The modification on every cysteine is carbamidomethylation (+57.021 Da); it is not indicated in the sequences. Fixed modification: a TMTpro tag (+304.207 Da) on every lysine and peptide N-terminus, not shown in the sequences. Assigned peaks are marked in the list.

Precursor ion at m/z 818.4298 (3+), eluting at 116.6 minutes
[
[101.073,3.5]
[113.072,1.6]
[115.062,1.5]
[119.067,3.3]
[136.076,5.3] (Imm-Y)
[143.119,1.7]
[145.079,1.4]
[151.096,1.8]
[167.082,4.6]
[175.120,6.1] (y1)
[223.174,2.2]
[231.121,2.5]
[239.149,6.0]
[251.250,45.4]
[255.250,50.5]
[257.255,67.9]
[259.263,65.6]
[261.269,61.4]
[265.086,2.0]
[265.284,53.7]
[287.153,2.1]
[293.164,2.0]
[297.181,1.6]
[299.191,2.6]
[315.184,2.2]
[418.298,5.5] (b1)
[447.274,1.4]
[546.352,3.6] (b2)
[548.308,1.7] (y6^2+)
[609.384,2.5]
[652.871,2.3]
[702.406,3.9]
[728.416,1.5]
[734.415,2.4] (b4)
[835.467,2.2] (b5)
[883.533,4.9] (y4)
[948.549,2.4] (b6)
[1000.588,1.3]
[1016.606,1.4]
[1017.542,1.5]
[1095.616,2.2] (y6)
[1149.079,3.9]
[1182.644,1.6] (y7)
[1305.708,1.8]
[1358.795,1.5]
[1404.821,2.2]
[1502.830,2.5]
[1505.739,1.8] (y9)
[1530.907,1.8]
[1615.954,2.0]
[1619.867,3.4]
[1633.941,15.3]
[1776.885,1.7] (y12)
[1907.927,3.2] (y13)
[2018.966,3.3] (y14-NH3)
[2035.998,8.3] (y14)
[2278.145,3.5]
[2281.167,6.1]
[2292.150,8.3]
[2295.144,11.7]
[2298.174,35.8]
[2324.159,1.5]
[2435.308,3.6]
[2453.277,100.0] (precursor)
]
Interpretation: IQMGTLCYSPDFEKR - 90%
PTMs: only the fixed ones
Theoretical neutral mass: 2452.2740 Da
Matched intensity: 24%
Neutral mass: 2452.268 Da

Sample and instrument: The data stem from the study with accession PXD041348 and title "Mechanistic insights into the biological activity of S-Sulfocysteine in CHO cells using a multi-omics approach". The analysed material came from Cricetulus griseus. Experimental condition: run type: fraction series; strain: CHO-K1 GS; material: cells; extract: tryptic peptides, high pH reversed-phase fraction; fraction: fraction 3. Protease used: trypsin. Recorded on timsTOF Pro.